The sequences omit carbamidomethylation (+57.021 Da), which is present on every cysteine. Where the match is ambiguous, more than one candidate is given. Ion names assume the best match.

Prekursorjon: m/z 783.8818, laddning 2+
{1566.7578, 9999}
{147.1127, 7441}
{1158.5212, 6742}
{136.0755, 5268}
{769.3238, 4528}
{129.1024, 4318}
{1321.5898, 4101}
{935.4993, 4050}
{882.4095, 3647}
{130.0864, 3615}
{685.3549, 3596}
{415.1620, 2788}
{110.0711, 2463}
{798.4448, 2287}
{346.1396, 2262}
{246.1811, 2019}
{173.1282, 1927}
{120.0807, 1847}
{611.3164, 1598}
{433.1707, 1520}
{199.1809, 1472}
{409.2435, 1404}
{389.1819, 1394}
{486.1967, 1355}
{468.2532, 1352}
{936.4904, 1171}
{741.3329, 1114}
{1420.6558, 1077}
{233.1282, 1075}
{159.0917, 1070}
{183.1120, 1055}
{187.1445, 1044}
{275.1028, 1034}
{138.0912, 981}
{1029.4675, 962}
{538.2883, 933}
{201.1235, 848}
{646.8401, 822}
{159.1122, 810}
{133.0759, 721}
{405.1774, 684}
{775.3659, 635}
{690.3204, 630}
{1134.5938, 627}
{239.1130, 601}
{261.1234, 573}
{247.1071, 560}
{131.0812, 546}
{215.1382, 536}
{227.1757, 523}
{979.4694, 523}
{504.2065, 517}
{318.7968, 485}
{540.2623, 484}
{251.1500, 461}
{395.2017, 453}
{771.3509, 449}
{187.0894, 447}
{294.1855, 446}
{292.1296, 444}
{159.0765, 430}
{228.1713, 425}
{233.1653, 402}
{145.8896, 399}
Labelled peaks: 110.0711 -> imm(H), 120.0807 -> imm(F), 129.1024 -> y1-H2O, 130.0864 -> y1-NH3, 131.0812 -> int. AS-CO, 136.0755 -> imm(Y), 147.1127 -> y1, 159.0765 -> int. AS, 228.1713 -> y2-H2O, 246.1811 -> y2, 247.1071 -> a2, 251.1500 -> int. HI, 275.1028 -> b2, 346.1396 -> b3, 405.1774 -> a4, 409.2435 -> y3, 415.1620 -> b4-H2O, 433.1707 -> b4, 468.2532 -> y7(2+), 486.1967 -> b5-H2O, 504.2065 -> b5, 538.2883 -> y4, 611.3164 -> y10(2+), 646.8401 -> y11(2+), 685.3549 -> y5, 741.3329 -> a7, 769.3238 -> b7, 775.3659 -> prec-NH3(2+), 798.4448 -> y6, 882.4095 -> b8, 935.4993 -> y7, 1134.5938 -> y9, 1158.5212 -> b10, 1321.5898 -> b11, 1420.6558 -> b12, 1566.7578 -> prec
Ranked matches: {"[Gln->pyro-Glu]-QYASAQHIFEYVK": "firm"}
Modifications: cyclisation to pyroglutamate on the N-terminus | Intensity explained: 80% | Bond coverage: 11 of 12 | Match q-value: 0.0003

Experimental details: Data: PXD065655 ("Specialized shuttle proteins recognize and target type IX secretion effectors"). Organism of origin: Flavobacterium johnsoniae. Experimental condition: strain: CJ1827 (streptomycin-resistant derivative of ATCC 17061); material: cell lysate; medium: Casitone Yeast Extract (CYE); extract: anti-GFP co-immunoprecipitation after DSSO cross-linking. Protease: trypsin. Instrument: Q Exactive Plus. These are deconvoluted peaks, so an ion of higher charge, the precursor included, can appear at its 1+ m/z.